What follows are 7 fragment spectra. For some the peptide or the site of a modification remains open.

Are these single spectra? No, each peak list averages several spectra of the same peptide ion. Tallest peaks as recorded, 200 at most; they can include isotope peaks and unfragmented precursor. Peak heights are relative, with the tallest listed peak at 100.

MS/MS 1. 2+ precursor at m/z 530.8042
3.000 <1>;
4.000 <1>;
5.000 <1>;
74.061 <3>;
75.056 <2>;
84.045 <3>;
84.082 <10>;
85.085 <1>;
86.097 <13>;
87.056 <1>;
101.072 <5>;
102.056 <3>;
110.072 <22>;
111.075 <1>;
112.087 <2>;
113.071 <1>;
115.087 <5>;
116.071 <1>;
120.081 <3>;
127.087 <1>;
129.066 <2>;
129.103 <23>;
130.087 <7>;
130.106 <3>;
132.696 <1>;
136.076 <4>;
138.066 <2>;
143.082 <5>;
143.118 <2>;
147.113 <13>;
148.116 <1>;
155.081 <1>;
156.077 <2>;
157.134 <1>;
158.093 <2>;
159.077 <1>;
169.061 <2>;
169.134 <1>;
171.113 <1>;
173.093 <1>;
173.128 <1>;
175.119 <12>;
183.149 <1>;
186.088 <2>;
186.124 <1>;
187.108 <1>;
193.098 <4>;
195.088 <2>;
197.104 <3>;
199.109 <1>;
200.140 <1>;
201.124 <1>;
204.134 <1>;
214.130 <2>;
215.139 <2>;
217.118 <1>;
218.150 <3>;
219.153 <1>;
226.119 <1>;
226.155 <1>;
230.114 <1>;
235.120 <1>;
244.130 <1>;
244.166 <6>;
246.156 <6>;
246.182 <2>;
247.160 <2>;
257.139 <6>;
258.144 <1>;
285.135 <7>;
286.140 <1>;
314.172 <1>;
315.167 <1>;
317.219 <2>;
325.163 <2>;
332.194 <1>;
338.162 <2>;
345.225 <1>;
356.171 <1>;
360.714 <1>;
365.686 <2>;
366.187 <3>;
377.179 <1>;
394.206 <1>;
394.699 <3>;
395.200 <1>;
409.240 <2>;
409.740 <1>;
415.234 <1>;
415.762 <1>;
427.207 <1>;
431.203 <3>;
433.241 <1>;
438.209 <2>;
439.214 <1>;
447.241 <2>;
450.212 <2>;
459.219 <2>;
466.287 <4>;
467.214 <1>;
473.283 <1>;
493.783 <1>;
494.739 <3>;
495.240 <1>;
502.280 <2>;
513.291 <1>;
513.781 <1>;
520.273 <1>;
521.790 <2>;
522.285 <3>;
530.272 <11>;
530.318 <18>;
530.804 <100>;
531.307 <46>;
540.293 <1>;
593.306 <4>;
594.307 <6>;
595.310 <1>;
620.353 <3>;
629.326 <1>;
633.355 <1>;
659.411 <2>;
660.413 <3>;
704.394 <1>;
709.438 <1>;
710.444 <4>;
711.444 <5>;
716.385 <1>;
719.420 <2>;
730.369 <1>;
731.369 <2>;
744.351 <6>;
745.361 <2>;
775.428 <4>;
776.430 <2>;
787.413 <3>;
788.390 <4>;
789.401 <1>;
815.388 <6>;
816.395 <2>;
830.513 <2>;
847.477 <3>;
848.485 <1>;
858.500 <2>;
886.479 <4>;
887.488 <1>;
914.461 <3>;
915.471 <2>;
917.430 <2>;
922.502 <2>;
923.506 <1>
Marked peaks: 530.804: precursor++; 531.307: precursor++ 13C; 175.119: y1; 101.072: immonium Q; 886.479: b8; 787.413: b7; 197.104: b2-NH3; 620.353: y5; 847.477: y7; 84.045: immonium Q-NH3; 120.081: immonium F; 522.285: precursor-NH3++; 158.093: y1-NH3; 214.130: b2; 719.420: y6; 858.500: a8; 325.163: b3-NH3; 521.790: precursor-H2O++; 112.087: immonium R-NH3; 394.206: b7++; 887.488: b8 13C; 716.385: b6; 473.283: y4; 493.783: y8-NH3++; 848.485: y7 13C; 345.225: y3
Assignment: GRQVFQAVR - near certain, 99%
Share of listed intensity explained: 38%
Order not fixed by the main ion series: G1-R2

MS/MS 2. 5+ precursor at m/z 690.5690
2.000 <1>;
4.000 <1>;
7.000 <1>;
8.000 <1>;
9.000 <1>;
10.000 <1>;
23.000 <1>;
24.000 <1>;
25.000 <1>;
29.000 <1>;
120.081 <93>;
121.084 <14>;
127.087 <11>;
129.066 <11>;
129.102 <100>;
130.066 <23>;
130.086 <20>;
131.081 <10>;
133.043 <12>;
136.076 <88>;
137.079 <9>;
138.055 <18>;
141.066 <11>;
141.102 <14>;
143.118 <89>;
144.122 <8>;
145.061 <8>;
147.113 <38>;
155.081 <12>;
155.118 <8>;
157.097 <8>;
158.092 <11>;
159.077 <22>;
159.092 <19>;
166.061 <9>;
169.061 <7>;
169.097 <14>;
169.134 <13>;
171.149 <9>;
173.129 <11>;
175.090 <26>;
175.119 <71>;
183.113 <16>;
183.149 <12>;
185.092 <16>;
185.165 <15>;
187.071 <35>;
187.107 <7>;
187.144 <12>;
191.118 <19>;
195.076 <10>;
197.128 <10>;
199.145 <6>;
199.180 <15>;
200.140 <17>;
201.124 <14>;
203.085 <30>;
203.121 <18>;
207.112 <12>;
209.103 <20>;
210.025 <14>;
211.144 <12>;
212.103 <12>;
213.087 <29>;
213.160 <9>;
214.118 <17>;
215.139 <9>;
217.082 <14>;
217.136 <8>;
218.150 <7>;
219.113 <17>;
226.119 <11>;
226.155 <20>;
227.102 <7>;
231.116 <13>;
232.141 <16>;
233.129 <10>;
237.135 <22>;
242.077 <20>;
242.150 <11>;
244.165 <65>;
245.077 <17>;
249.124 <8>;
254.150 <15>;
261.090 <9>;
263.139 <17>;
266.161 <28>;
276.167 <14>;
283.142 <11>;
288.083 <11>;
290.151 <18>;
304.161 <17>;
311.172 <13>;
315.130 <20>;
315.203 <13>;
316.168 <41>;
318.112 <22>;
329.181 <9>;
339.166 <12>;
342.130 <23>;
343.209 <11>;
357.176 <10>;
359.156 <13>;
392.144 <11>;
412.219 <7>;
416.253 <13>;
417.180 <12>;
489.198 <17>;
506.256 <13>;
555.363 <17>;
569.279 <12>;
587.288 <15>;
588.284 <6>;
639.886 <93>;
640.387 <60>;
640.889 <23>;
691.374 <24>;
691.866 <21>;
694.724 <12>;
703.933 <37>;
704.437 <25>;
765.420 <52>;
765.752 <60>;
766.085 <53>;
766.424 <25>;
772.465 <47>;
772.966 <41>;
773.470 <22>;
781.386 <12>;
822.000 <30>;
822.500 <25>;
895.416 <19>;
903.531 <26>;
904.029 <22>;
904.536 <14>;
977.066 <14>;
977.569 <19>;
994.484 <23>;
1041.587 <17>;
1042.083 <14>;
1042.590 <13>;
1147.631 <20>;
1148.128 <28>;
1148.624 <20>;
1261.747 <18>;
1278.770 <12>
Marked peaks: 639.886: y12++; 120.081: immonium F; 143.118: a2; 136.076: immonium Y; 175.119: y1; 640.387: y12++ 13C; 765.752: y20+++ 13C; 766.085: y20+++ 13C2; 765.420: y20+++; 772.465: y14++; 772.966: y14++ 13C; 703.933: y13++; 822.000: y15++; 1148.128: y20++ 13C; 903.531: y16++; 766.424: y20+++ 13C3; 704.437: y13++ 13C; 822.500: y15++ 13C; 640.889: y12++ 13C2; 342.130: int. PDE; 318.112: int. GEM; 773.470: y14++ 13C2; 904.029: y16++ 13C; 1147.631: y20++; 1148.624: y20++ 13C2; 977.569: y17++ 13C; 1261.747: y12-NH3; 200.140: a3; 489.198: int. PDEF; 1041.587: y18++; 555.363: y5; 587.288: b6; 904.536: y16++ 13C2; 1042.083: y18++ 13C; 977.066: y17++; 121.084: immonium F 13C; 1042.590: y18++ 13C2; 311.172: int. VNP; 694.724: y18+++; 1278.770: y12; 339.166: b4-H2O; 569.279: b6-H2O; 417.180: int. GEMV; 158.092: y1-NH3; 392.144: int. DEF; 357.176: b4; 329.181: a4; 137.079: immonium Y 13C; 144.122: a2 13C; 588.284: b6 13C
Assignment: GLGEMVVQGAVNPDEFYVHKPTLAANRPAIVR - very likely, 90%
Share of listed intensity explained: 50%
Order not fixed by the main ion series: G1-E4, M5-V6, V7-N12, P13-D14, P21-R27, P28-V31

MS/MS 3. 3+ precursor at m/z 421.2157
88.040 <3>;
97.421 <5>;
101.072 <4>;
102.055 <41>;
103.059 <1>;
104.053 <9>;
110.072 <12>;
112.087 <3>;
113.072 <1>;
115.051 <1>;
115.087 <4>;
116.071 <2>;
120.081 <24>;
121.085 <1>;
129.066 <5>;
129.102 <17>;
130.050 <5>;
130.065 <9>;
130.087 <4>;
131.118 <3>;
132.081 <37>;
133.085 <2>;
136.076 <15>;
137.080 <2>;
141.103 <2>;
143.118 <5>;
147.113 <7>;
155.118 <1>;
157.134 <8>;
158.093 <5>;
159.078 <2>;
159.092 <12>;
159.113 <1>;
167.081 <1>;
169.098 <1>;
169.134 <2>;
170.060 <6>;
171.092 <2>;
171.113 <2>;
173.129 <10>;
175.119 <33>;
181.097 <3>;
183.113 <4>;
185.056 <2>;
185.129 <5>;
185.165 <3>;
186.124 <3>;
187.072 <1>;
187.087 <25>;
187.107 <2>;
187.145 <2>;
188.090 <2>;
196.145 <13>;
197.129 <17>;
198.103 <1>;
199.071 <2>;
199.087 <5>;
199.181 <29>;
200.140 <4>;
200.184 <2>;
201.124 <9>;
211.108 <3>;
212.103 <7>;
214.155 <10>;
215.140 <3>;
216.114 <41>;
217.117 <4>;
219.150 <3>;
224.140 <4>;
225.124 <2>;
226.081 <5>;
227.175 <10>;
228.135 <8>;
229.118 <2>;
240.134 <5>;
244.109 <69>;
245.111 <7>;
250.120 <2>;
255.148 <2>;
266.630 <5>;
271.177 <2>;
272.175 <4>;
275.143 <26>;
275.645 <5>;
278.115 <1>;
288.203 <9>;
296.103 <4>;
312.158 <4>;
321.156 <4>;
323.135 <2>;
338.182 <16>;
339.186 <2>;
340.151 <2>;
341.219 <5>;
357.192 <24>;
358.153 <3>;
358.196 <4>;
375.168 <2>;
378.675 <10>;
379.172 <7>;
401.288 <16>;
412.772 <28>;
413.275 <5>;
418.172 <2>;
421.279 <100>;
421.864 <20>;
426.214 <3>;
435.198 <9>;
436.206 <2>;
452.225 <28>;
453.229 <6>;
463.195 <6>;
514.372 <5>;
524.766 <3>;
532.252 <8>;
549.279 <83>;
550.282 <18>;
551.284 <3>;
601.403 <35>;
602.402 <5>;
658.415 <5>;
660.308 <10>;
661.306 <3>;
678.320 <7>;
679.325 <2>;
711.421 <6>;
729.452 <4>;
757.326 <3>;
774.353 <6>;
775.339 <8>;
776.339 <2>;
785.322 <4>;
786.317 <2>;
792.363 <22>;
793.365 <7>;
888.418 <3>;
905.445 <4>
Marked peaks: 549.279: y4; 244.109: b2; 216.114: a2; 102.055: immonium E; 175.119: y1; 199.181: int. LL-CO; 452.225: y3; 275.143: y4++; 357.192: b3; 792.363: y6; 550.282: y4 13C; 338.182: y2; 136.076: immonium Y; 159.092: immonium W; 227.175: int. LL; 660.308: y5-H2O; 435.198: y3-NH3; 532.252: y4-NH3; 228.135: int. LN; 775.339: y6-NH3; 245.111: b2 13C; 678.320: y5; 212.103: int. PN; 793.365: y6 13C; 453.229: y3 13C; 774.353: y6-H2O; 158.093: y1-NH3; 275.645: y4++ 13C; 266.630: y4-NH3++; 341.219: int. LLN; 200.140: int. LN-CO; 321.156: y2-NH3; 217.117: a2 13C; 905.445: y7; 358.196: b3 13C; 661.306: y5-H2O 13C; 112.087: immonium R-NH3; 888.418: y7-NH3; 551.284: y4 13C2; 137.080: immonium Y 13C; 339.186: y2 13C; 436.206: y3-NH3 13C; 200.184: int. LL-CO 13C; 250.120: int. NY-CO; 776.339: y6-NH3 13C; 375.168: int. PNY; 679.325: y5 13C; 278.115: int. NY; 103.059: immonium E 13C
Assignment: GWLLNEPNYR - near certain, 99%
Share of listed intensity explained: 49%
Order not fixed by the main ion series: G1-W2

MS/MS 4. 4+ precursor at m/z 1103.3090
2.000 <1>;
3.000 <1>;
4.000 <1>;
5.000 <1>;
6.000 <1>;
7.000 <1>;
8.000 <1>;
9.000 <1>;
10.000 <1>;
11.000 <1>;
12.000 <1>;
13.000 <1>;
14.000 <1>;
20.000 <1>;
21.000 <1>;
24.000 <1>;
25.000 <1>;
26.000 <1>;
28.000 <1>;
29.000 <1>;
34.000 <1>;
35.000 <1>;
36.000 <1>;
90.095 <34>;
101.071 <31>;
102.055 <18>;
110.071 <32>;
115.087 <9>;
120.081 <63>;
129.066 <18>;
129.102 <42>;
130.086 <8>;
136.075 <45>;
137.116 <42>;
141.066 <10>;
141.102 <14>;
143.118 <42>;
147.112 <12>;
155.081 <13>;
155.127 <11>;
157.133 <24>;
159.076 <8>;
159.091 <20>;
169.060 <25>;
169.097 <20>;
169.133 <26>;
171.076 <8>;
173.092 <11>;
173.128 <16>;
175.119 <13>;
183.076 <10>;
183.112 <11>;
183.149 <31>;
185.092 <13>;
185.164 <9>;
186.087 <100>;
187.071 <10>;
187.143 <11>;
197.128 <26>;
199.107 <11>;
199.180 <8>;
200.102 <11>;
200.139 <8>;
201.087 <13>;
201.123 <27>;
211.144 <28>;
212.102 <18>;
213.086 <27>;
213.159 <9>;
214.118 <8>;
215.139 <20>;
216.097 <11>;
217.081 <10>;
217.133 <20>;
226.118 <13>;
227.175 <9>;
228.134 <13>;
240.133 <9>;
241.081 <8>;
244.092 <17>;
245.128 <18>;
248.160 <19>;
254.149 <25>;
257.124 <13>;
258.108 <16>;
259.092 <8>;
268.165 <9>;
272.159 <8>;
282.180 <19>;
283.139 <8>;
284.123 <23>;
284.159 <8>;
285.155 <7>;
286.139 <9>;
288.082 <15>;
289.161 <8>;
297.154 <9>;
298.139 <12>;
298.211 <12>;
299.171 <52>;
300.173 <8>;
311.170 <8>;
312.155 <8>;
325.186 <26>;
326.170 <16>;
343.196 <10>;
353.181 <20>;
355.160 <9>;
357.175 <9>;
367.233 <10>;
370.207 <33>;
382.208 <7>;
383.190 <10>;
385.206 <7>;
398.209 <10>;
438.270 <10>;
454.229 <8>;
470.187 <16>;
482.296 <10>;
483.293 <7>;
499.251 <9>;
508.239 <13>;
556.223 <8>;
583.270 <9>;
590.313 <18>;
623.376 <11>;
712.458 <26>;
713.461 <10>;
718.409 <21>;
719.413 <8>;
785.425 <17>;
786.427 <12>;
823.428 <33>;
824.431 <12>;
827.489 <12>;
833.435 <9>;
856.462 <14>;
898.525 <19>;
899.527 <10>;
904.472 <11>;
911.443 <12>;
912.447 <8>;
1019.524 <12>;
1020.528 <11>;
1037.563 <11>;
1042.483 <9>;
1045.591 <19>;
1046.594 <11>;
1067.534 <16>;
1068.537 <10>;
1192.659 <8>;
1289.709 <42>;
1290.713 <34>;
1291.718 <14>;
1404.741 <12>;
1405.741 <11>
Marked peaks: 186.087: b2; 299.171: b3; 136.075: immonium Y; 129.102: y1-H2O; 370.207: b4; 110.071: immonium H; 101.071: immonium Q; 169.060: b2-NH3; 718.409: y7; 353.181: b4-NH3; 159.091: immonium W; 248.160: y2; 282.180: int. PLA; 590.313: y6; 102.055: immonium E; 1067.534: y10; 258.108: int. EAG; 326.170: int. PEV; 228.134: int. GVA; 298.211: int. IAI; 147.112: y1; 623.376: int. PLADLL; 173.092: y3-H2O++; 904.472: y9; 1068.537: y10 13C; 833.435: y8; 286.139: int. VAD; 130.086: y1-NH3; 300.173: b3 13C; 214.118: int. AAA; 1192.659: b12; 719.413: y7 13C; 385.206: int. AIEA; 483.293: b5
Assignment: GQIAIEAGLEPLADLLWSDPSHTPEVAAAQYVYADKGVADTK - toss-up, 60%

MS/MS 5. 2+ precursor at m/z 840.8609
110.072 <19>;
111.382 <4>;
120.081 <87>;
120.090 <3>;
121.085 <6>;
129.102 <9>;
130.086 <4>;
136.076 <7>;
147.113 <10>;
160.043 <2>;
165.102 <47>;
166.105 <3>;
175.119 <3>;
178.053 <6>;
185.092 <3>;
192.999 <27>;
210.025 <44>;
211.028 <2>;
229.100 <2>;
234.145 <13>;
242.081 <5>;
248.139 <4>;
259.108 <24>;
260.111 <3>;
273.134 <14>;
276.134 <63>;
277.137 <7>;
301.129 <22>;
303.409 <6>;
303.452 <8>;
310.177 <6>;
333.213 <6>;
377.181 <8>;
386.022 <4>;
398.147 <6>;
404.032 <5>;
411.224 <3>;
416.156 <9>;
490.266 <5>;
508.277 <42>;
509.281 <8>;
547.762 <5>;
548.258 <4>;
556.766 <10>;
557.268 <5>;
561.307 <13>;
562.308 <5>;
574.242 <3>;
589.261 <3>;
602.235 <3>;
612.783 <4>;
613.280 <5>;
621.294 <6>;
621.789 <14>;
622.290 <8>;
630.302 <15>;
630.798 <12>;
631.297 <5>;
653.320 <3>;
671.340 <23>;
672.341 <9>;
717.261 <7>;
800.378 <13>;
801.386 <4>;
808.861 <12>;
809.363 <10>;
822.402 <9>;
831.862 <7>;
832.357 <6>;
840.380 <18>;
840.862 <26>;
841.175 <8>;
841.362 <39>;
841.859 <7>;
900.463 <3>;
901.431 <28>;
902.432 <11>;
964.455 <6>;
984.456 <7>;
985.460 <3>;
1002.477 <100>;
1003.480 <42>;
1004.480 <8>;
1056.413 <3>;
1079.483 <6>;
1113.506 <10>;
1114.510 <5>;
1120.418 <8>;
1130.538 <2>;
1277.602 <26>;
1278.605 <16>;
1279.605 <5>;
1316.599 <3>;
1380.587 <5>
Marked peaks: 841.362: precursor++ 13C; 840.862: precursor++; 301.129: b2; 110.072: immonium H; 273.134: a2; 561.307: y5; 234.145: y2; 808.861: precursor-CH4SO++; 809.363: precursor-CH4SO++ 13C; 147.113: y1; 416.156: b3; 129.102: y1-H2O; 1120.418: b9; 831.862: precursor-H2O++; 717.261: b5; 136.076: immonium Y; 841.859: precursor++ 13C2; 398.147: b3-H2O; 832.357: precursor-H2O++ 13C; 964.455: y9; 1079.483: y10; 333.213: y3; 1380.587: y12; 562.308: y5 13C; 130.086: y1-NH3; 602.235: b4; 1316.599: y12-CH4SO; 900.463: y9-CH4SO; 574.242: a4; 1056.413: b9-CH4SO
Assignment: HYDWN[+0.9840]GAM[+15.9949]QPMVSK - near certain, 99%
Share of listed intensity explained: 25%
Order not fixed by the main ion series: H1-Y2, G6-Q9, P10-M11

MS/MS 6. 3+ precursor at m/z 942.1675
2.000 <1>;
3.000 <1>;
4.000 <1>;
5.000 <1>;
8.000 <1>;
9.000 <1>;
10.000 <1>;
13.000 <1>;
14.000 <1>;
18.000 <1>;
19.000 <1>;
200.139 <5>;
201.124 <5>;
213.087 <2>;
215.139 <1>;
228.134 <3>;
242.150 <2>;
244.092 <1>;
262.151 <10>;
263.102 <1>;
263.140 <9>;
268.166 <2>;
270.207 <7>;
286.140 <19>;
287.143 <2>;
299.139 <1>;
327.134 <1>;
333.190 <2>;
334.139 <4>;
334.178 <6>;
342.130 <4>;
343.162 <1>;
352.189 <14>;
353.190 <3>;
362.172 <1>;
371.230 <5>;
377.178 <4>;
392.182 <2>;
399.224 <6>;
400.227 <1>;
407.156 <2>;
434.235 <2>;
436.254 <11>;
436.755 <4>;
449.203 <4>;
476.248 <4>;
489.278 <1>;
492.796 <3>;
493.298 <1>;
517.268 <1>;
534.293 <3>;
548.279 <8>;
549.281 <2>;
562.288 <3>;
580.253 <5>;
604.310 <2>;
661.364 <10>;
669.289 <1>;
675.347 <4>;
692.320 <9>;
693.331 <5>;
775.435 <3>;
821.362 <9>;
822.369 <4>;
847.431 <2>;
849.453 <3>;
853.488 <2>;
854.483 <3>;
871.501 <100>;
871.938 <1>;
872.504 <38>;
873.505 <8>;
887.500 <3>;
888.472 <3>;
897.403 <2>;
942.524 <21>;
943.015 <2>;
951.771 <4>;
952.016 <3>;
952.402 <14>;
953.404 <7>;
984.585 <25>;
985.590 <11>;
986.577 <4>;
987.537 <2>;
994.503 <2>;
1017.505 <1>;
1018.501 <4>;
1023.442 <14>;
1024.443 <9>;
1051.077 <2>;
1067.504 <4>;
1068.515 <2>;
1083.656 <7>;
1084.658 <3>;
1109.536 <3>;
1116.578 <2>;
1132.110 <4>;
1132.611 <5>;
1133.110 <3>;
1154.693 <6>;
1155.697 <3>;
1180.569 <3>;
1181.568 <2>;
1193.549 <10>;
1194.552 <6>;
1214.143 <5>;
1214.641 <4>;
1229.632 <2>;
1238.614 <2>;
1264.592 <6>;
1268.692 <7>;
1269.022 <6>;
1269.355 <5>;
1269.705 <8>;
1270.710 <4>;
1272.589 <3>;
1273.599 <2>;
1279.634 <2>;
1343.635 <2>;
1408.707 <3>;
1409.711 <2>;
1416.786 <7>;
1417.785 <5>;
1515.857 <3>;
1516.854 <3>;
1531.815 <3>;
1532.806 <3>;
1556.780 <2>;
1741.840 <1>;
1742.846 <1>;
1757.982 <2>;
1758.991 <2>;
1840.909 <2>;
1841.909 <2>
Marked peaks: 871.501: y8; 872.504: y8 13C; 984.585: y9; 286.140: b3; 436.254: y8++; 985.590: y9 13C; 661.364: y6; 873.505: y8 13C2; 1269.705: y12; 548.279: y5; 1083.656: y10; 1416.786: y13; 399.224: b4; 1154.693: y11; 1132.611: y21++ 13C; 371.230: a4; 200.139: int. LN-CO; 1417.785: y13 13C; 1270.710: y12 13C; 986.577: y9 13C2; 436.755: y8++ 13C; 334.139: int. FDA; 1132.110: y21++; 1067.504: b9; 1084.658: y10 13C; 562.288: b5; 1515.857: y14; 492.796: y9++; 1408.707: b13; 1516.854: y14 13C; 1133.110: y21++ 13C2; 228.134: int. LN; 1155.697: y11 13C; 534.293: a5; 287.143: b3 13C; 1409.711: b13 13C; 392.182: int. DIY; 1757.982: y17; 1841.909: b17 13C; 1068.515: b9 13C; 333.190: y3; 1840.909: b17; 434.235: y4; 549.281: y5 13C; 1758.991: y17 13C; 407.156: int. YEN; 853.488: y8-H2O; 1741.840: b16; 493.298: y9++ 13C; 1742.846: b16 13C; 299.139: int. YY-CO; 263.102: int. FD; 327.134: int. YY; 362.172: int. VFD; 400.227: b4 13C; 244.092: int. EN; 343.162: int. ENV
Assignment: GIDIYYENVGGKVFDAVLPLLNTSAR - near certain, 99%
Share of listed intensity explained: 55%
Order not fixed by the main ion series: G1-D3, Y6-V9, G10-K12, P19-L20, S24-R26

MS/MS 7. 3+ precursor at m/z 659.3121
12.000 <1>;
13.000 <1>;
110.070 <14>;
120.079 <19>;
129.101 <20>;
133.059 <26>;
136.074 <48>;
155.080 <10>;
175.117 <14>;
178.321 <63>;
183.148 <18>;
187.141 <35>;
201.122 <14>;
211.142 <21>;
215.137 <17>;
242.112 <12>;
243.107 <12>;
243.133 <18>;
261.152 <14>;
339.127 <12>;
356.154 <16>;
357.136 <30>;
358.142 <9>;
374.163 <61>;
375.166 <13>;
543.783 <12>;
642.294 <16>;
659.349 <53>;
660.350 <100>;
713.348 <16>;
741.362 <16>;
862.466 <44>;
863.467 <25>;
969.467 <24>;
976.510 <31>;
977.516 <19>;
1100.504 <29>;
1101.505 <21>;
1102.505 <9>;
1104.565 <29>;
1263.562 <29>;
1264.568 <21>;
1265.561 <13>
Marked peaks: 374.163: y4; 136.074: immonium Y; 357.136: y4-NH3; 1100.504: b10; 1263.562: b11; 133.059: y1; 969.467: b9; 1101.505: b10 13C; 211.142: int. PL; 1264.568: b11 13C; 183.148: int. PL-CO; 243.133: int. LE; 215.137: int. LE-CO; 356.154: y4-H2O; 713.348: y7; 741.362: b7; 642.294: b6; 110.070: immonium H; 1265.561: b11 13C2; 375.166: y4 13C; 242.112: int. PGS; 155.080: int. PG; 1102.505: b10 13C2; 358.142: int. YGH
Assignment: GQYGHVVIDMYPLEPGSN - very likely, 90%
Share of listed intensity explained: 49%
Order not fixed by the main ion series: G1-V6, I8-D9, P12-E14, P15-S17

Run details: Sample organism: Escherichia coli. Spectra were acquired by HCD fragmentation.